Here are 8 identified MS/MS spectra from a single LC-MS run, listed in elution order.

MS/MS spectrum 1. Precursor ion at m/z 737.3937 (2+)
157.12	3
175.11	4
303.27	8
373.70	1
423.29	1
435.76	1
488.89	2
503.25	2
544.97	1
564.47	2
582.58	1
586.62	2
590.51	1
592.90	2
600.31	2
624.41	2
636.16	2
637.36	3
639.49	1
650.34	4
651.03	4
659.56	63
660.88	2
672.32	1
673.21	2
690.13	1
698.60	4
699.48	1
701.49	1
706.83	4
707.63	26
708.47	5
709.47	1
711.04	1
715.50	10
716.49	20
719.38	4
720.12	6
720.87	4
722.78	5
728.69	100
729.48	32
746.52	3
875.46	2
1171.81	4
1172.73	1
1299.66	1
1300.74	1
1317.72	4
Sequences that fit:
#1 RTVLEESRAEQR (confidence 99%)
Modified residues: none
Calculated mass: 1472.7696 Da
Intensity explained: 53%
Taxon: Methylorubrum extorquens
Peak identities: 175.11 -> y1; 303.27 -> y2; 746.52 -> y6; 875.46 -> y7; 1317.72 -> y11; 1171.81 -> b10; 157.12 -> y1-H2O; 659.56 -> y5 or y11^2+; 728.69 -> precursor-H2O^2+; 1172.73 -> b10 M+1

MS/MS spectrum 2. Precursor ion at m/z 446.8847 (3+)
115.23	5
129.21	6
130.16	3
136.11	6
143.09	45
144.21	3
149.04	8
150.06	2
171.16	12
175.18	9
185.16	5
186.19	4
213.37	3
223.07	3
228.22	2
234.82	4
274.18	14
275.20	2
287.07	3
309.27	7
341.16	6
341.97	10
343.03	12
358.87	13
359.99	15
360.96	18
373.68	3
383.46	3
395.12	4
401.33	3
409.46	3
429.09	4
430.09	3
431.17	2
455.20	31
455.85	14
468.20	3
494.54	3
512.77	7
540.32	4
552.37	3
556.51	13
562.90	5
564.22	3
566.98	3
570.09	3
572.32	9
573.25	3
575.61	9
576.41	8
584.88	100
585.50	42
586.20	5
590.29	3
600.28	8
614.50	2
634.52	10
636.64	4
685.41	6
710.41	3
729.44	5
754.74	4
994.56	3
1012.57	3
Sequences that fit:
#1 AVGSDYEAQSRR (confidence 99%)
Modified residues: none
Calculated mass: 1337.6324 Da
Intensity explained: 44%
Taxon: Methylorubrum extorquens
Peak identities: 175.18 -> y1; 373.68 -> y6^2+; 455.20 -> y7^2+; 512.77 -> y8^2+; 556.51 -> y9^2+; 584.88 -> y10^2+; 634.52 -> y11^2+; 171.16 -> b2; 228.22 -> b3; 600.28 -> y5-NH3; 143.09 -> a2; 136.11 -> imm. Y

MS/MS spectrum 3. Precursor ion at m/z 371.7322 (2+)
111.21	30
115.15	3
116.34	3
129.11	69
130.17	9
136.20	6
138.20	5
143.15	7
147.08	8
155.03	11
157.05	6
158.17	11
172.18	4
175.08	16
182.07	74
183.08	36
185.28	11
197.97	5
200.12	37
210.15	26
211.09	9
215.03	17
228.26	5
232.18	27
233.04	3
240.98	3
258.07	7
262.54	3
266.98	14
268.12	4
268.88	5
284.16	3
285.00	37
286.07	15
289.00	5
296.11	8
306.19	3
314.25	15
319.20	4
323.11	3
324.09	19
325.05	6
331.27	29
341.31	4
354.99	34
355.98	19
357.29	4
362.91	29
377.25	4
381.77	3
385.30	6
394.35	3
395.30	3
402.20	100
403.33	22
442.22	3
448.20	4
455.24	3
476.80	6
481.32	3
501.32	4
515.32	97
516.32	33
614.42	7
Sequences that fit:
#1 QVIAVGR (confidence 99%)
Modified residues: none
Calculated mass: 741.4497 Da
Intensity explained: 49%
Peak identities: 175.08 -> y1; 232.18 -> y2; 331.27 -> y3; 402.20 -> y4; 515.32 -> y5; 614.42 -> y6; 228.26 -> b2; 341.31 -> b3; 158.17 -> y1-NH3; 215.03 -> y2-NH3; 314.25 -> y3-NH3; 210.15 -> b2-H2O; 323.11 -> b3-H2O; 324.09 -> b3-NH3; 200.12 -> a2; 362.91 -> precursor-H2O^2+; 403.33 -> y4 M+1; 516.32 -> y5 M+1

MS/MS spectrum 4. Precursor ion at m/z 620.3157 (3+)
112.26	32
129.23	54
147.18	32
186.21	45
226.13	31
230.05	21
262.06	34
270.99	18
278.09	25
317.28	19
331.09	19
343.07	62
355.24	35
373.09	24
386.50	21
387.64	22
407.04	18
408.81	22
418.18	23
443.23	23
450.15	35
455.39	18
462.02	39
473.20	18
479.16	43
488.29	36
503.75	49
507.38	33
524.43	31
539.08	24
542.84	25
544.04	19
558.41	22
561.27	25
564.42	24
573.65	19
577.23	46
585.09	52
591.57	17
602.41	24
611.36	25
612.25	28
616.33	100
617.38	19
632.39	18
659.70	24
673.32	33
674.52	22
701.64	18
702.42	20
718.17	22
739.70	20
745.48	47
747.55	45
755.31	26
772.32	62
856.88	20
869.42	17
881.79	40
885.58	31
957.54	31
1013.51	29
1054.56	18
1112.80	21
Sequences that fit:
#1 DAGRSGEVIQVMPKEDK (confidence 99%)
Modified residues: none
Calculated mass: 1857.9255 Da
Intensity explained: 27%
Taxon: Methylorubrum extorquens
Peak identities: 147.18 -> y1; 262.06 -> y2; 616.33 -> y5; 747.55 -> y6; 558.41 -> y15^3+; 673.32 -> b7; 772.32 -> b8; 885.58 -> b9; 443.23 -> b9^2+; 1013.51 -> b10; 507.38 -> b10^2+; 856.88 -> b16^2+; 226.13 -> b3-H2O; 617.38 -> y5 M+1

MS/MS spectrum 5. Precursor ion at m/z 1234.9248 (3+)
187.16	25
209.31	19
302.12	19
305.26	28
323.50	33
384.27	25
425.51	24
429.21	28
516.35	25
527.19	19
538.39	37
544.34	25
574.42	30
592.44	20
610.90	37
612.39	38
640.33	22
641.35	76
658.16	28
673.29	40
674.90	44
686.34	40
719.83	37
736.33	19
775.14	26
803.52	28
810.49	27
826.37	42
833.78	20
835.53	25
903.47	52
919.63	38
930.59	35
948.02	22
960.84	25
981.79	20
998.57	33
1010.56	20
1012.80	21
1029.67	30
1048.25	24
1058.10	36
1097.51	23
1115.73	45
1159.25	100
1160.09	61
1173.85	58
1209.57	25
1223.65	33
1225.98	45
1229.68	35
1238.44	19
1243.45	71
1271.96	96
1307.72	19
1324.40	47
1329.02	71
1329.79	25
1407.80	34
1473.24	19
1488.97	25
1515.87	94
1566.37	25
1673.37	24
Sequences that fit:
#1 TSGLSGAVSETGNGPAPGAATNNPKPEAATGNPADNPNAK (confidence 90%)
Modified residues: none
Calculated mass: 3701.7517 Da
Intensity explained: 34%
Taxon: Methylorubrum extorquens
Peak identities: 429.21 -> y4; 658.16 -> y6; 826.37 -> y8; 903.47 -> y18^2+; 960.84 -> y19^2+; 1159.25 -> y24^2+; 1243.45 -> y26^2+; 1271.96 -> y27^2+; 1329.02 -> y28^2+; 1407.80 -> y30^2+; 1515.87 -> y32^2+; 1115.73 -> y36^3+; 574.42 -> b7; 673.29 -> b8; 640.33 -> y6-H2O

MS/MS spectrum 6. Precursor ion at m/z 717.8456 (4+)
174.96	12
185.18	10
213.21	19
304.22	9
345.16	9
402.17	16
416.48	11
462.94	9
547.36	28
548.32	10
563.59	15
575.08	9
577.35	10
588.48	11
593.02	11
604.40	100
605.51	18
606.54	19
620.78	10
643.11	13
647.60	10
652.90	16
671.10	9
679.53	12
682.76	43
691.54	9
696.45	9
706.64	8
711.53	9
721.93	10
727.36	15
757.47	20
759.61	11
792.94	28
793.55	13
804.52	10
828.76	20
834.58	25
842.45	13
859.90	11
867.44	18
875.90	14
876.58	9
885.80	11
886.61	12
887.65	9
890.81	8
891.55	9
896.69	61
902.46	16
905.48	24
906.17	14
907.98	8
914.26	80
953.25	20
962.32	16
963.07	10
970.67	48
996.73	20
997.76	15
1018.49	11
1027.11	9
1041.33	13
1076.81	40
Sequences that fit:
#1 RSESEYDPFGAAHSSTSISAALGMAVAR (confidence 99%)
Modified residues: none
Calculated mass: 2867.3508 Da
Intensity explained: 34%
Taxon: Methylorubrum extorquens
Peak identities: 416.48 -> y4; 547.36 -> y5; 604.40 -> y6; 711.53 -> y15^2+; 706.64 -> y22^3+; 867.44 -> b7; 905.48 -> b17^2+; 962.32 -> b18^2+; 1041.33 -> b20^2+; 1076.81 -> b21^2+; 896.69 -> b17-H2O^2+; 345.16 -> y3 or a3; 953.25 -> y20^2+ or b18-H2O^2+; 548.32 -> y5 M+1; 605.51 -> y6 M+1

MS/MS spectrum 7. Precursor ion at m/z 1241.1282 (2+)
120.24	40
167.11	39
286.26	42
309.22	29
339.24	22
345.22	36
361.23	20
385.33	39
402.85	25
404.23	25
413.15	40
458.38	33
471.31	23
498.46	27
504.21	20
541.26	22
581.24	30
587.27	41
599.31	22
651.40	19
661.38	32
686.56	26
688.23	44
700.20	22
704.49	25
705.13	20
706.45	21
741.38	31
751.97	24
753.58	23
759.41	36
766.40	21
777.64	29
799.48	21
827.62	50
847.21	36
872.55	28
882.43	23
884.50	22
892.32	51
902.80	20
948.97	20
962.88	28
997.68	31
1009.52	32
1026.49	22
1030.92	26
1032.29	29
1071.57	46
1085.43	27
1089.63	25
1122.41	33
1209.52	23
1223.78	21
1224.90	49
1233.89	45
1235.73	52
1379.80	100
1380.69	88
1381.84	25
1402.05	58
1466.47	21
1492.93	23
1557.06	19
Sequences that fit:
#1 GDLFATTAIVLPASDDAALTEYAR (confidence 90%)
Modified residues: none
Calculated mass: 2480.2435 Da
Intensity explained: 24%
Taxon: Methylorubrum extorquens
Peak identities: 1009.52 -> y9; 1379.80 -> y13; 1492.93 -> y14; 286.26 -> b3; 504.21 -> b5; 706.45 -> b7; 777.64 -> b8; 587.27 -> b6-H2O; 759.41 -> b8-H2O; 872.55 -> b9-H2O; 120.24 -> imm. F; 1380.69 -> y13 M+1

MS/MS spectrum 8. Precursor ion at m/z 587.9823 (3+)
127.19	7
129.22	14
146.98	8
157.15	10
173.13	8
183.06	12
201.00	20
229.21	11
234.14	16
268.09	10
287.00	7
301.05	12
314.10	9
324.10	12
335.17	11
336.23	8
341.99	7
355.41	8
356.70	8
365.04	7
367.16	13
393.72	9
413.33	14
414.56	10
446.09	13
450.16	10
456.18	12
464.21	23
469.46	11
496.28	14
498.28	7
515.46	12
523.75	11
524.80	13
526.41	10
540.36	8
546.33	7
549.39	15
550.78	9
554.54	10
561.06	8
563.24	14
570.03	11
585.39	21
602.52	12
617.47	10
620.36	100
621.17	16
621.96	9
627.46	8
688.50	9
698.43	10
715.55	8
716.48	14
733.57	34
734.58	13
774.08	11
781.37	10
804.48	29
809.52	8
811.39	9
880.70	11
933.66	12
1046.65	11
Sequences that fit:
#1 EVLATAMLEALGVETSK (confidence 99%)
Modified residues: none
Calculated mass: 1760.9230 Da
Intensity explained: 49%
Peak identities: 146.98 -> y1; 234.14 -> y2; 335.17 -> y3; 464.21 -> y4; 563.24 -> y5; 620.36 -> y6; 733.57 -> y7; 804.48 -> y8; 933.66 -> y9; 1046.65 -> y10; 523.75 -> y10^2+; 229.21 -> b2; 413.33 -> b4; 585.39 -> b6; 716.48 -> b7; 129.22 -> y1-H2O; 546.33 -> y5-NH3; 715.55 -> y7-H2O; 496.28 -> b5-H2O; 698.43 -> b7-H2O; 621.17 -> y6 M+1; 734.58 -> y7 M+1

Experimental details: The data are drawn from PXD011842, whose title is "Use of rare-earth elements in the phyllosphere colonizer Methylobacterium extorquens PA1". This sample is of Methylorubrum extorquens PA1 origin. Experimental condition: strain: PA1; material: bacterial cells. Protease used: trypsin. Instrument used: Orbitrap Fusion. Fragmentation used: HCD. The fragment scans are low resolution (about ±0.5 m/z).